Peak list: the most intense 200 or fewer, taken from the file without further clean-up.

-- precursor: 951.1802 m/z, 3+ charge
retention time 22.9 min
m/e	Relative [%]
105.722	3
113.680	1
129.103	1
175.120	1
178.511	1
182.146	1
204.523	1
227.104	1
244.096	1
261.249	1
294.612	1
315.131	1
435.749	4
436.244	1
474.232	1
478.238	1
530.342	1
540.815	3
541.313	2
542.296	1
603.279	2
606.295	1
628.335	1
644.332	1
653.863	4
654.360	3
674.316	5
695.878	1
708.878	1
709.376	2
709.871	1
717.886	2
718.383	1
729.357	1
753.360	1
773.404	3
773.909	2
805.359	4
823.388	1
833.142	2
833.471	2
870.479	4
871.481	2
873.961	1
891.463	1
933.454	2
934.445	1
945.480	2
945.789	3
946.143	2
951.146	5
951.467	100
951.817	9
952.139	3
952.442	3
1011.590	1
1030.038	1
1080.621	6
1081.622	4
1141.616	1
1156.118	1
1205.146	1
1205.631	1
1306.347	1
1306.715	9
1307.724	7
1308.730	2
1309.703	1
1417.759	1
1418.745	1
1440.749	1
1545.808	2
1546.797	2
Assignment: ANEKVKDIIENYQPEPLPQDVQKR 90%
Molecular formula: C125H203N35O41
Theoretical neutral mass: 2850.4876 Da
Error: +10.9 ppm
Intensity explained: 29%
Cleavages seen: 10 of 23
Source protein: Trimethylamine methyltransferase MttB (DEACI_1268, A0A8S0Y2C3)
Observed mass: 2850.519 Da
Fragment assignments: 175.12: y1 | 227.10: internal PE | 244.10: internal NE | 315.13: b3 | 435.75: y7^2 | 530.34: y4 | 540.82: y9^2 | 541.31: y9^2 13C | 542.30: b5 | 653.86: y11^2 | 654.36: y11^2 13C | 708.88: y12-H2O^2 | 709.38: b12^2 | 709.87: b12^2 13C | 717.89: y12^2 | 718.38: y12^2 13C | 773.40: b13^2 | 773.91: b13^2 13C | 870.48: y7 | 871.48: y7 13C | 1011.59: b9 | 1080.62: y9 | 1081.62: y9 13C | 1205.15: y20^2 | 1306.72: y11 | 1307.72: y11 13C | 1308.73: y11 13C2 | 1545.81: b13

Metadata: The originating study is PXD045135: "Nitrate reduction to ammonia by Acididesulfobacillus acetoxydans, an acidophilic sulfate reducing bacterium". In terms of species, the sample is from Acididesulfobacillus acetoxydans. Cells sonicated, proteins reduced, alkylated, captured by protein aggregation capture, trypsin digested, C8 cleanup; nanoLC EASY-nLC1000 C18 50 min gradient, Orbitrap Exploris 480 DDA, MaxQuant LFQ. Recorded for this sample: strain: DSM 29876; material: cells; medium: anoxic basal medium with glycerol and yeast extract; time: mid-exponential phase; treatment: nitrate as electron acceptor (20 mM nitrate). Digest: trypsin. MS instrument: Orbitrap Exploris 480 | fragmentation: HCD.